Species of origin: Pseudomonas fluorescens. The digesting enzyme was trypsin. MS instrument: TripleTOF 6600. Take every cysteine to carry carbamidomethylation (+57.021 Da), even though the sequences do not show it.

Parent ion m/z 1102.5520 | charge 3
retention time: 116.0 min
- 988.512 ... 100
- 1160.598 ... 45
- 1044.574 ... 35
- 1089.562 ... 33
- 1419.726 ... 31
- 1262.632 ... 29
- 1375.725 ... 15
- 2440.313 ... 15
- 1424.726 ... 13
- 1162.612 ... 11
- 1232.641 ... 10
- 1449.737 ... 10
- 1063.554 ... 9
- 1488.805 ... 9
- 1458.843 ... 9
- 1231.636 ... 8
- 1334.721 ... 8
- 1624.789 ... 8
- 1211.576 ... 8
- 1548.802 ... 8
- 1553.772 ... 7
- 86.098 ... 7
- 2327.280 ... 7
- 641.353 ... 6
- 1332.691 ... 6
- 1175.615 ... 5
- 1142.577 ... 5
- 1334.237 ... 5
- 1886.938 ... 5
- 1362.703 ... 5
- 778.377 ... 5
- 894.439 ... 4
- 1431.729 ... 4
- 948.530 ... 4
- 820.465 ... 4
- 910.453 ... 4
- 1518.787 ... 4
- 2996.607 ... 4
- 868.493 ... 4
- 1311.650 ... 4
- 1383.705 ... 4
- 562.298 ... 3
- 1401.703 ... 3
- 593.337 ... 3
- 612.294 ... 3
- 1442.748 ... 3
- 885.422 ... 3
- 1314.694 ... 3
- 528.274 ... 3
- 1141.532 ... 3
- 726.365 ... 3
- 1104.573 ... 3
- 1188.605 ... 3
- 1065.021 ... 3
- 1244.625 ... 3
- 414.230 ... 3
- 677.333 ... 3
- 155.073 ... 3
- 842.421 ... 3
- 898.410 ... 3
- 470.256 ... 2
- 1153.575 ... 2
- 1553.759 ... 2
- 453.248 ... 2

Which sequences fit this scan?
GLTAATGMDALTHAIEAYVSTAATPITDACAIK
Assignment confidence: 0.90
Also possible: GLTAATGMDALTHAIEAYVSTAATPITDACALK 0.05
Leucine and isoleucine cannot be told apart here.

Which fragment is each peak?
562.298 y5; 677.333 y6; 778.377 y7; 988.512 y9; 1089.562 y10; 1160.598 y11; 1231.636 y12; 1332.691 y13; 1419.726 y14; 1518.787 y15; 1244.625 y24++; 414.230 b5; 1311.650 b14; 1424.726 b15; 1553.759 b16; 1624.789 b17; 894.439 b18++; 1886.938 b19; 1142.577 y11-H2O; 1314.694 y13-H2O; 1401.703 y14-H2O; 885.422 b18-H2O++; 86.098 imm L/I; 1232.641 y12 isotope

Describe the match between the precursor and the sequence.
The m/z calculates to 1102.5513, so the error is +0.7 ppm.

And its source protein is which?
L-threonine dehydrogenase (yiaY, A0ACD4XXJ6), residues 185 to 217; the same sequence is also encoded elsewhere (other genes: 10).

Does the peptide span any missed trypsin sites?
No.